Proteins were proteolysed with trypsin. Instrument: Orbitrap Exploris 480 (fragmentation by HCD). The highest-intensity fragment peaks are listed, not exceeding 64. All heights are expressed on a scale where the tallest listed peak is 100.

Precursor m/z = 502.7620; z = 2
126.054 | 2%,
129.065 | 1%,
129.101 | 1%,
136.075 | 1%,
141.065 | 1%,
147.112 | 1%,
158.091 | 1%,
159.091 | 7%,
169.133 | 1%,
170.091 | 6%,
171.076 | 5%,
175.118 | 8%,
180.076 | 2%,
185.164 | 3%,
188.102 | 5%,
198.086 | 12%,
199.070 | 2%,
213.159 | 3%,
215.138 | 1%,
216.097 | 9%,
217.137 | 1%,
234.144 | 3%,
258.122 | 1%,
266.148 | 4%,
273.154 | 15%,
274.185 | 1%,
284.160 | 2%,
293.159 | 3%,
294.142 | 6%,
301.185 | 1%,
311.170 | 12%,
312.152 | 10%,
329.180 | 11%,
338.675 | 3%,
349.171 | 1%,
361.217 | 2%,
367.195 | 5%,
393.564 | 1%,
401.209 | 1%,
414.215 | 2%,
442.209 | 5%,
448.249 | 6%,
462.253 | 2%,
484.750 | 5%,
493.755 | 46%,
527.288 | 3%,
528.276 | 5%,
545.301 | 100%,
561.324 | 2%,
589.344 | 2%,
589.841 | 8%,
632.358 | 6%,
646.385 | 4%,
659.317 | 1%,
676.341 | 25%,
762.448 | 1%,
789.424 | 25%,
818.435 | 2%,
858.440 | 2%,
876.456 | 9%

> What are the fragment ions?
158.091 is y1-NH3; 175.118 is y1; 188.102 is a2; 198.086 is b2-H2O; 199.070 is b2-NH3; 216.097 is b2; 273.154 is y5++; 274.185 is y2; 301.185 is a3; 311.170 is b3-H2O; 312.152 is b3-NH3; 329.180 is b3; 338.675 is y6++; 361.217 is y3; 442.209 is b4-H2O; 448.249 is y4; 493.755 is p-H2O++; 527.288 is y5-H2O; 528.276 is y5-NH3; 545.301 is y5; 659.317 is y6-NH3; 676.341 is y6; 789.424 is y7; 858.440 is y8-H2O; 876.456 is y8

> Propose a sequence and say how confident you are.
QSLMPSSVR
Probability: 0.99

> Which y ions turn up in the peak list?
y1, y2, y3, y4, y5, y6, y7 and y8.

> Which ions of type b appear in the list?
b2 and b3.

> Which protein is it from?
Guanyl-specific ribonuclease pgl-3 (pgl-3, G5EBV6), residues 285 to 293.

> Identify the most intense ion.
m/z 545.301 is y5: the last 5 residues (PSSVR), charge 1+.